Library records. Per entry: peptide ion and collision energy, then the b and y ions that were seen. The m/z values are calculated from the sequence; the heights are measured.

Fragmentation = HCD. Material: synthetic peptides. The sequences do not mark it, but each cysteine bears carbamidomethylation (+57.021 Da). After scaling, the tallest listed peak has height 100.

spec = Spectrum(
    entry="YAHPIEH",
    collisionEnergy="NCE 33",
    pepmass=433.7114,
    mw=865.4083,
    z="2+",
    productMz=[156.077, 235.113, 285.119, 316.661, 372.167, 398.203, 495.256, 632.315, 703.352, 711.346],
    ab=[100, 7, 27, 21, 31, 11, 51, 3, 3, 3],
    assignment=["y1", "b4^2", "y2", "y5^2", "b3", "y3", "y4", "y5", "y6", "b6"]
)

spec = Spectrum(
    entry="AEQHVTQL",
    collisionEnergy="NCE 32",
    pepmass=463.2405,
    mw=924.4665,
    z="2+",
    productMz=[132.102, 201.087, 260.160, 329.146, 333.664, 361.208, 397.693, 427.722, 466.204, 565.273, 597.336, 666.321, 794.379, 854.437],
    ab=[77, 65, 9, 12, 12, 3, 4, 1, 92, 100, 4, 65, 29, 1],
    assignment=["y1", "b2", "y2", "b3", "b6^2", "y3", "b7^2", "y7^2", "b4", "b5", "y5", "b6", "b7", "y7"]
)

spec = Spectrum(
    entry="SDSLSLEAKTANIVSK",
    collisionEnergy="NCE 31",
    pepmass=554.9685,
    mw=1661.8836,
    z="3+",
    productMz=[147.113, 203.066, 234.145, 290.098, 333.213, 430.764, 466.282, 530.803, 560.340, 587.346, 630.862, 687.404, 730.920, 732.425, 788.433, 860.520, 931.557, 1060.600, 1173.684],
    ab=[9, 48, 29, 19, 9, 1, 11, 10, 5, 18, 94, 23, 100, 23, 15, 11, 15, 10, 2],
    assignment=["y1", "b2", "y2", "b3", "y3", "y8^2", "y9^2", "y10^2", "y5", "y11^2", "y12^2", "y13^2", "y14^2", "y7", "y15^2", "y8", "y9", "y10", "y11"]
)